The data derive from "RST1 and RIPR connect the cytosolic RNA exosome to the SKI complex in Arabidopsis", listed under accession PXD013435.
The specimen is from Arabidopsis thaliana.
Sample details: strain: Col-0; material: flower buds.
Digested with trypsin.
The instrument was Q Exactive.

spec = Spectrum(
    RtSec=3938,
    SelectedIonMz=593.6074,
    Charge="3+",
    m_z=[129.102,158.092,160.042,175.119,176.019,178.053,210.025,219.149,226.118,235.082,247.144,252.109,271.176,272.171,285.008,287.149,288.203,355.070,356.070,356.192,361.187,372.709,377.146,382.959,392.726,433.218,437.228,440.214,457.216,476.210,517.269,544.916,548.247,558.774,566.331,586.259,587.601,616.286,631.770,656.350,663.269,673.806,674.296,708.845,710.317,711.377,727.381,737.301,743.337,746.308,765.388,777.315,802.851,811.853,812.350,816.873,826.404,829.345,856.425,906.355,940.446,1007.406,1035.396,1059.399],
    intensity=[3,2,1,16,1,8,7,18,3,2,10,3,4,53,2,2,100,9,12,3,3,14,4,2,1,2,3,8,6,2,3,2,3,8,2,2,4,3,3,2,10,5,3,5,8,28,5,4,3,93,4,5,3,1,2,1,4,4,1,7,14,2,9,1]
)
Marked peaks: 175.119 = y1 +R; 288.203 = y2 +L; 517.269 = y4 +ND; 372.709 = y6++ +AR; 437.228 = y7++ +E; 558.774 = y9++ +NE; 616.286 = y10++ +D; 673.806 = y11++ +D; 433.218 = b3 +[Acetyl]-SFR; 548.247 = b4 +D; 663.269 = b5 +D; 777.315 = b6 +N; 906.355 = b7 +E; 1035.396 = b8 +E; 631.770 = b10++ +AR; 746.308 = b12++ +ND; 802.851 = b13++ +L; 158.092 = y1-NH3; 271.176 = y2-NH3; 656.350 = y5-NH3; 727.381 = y6-NH3; 856.425 = y7-NH3; 743.337 = y12-NH3++; 816.873 = y13-NH3++; 737.301 = b12-H2O++; 1007.406 = a8; 587.601 = p-H2O+++; 457.216 = internal-ARND
Shortlist:
  [Acetyl]-SFRDDNEEARNDLR [0.99]
Molecular formula: C71H111N25O29; Monoisotopic mass: 1777.7980 Da; Mass error: +1.4 ppm; Explained intensity: 57%; Cleavages seen: 9 of 13; Precursor neutral mass: 1777.800 Da; Stretches of unproven order: S1-R3, A9-R10, N11-D12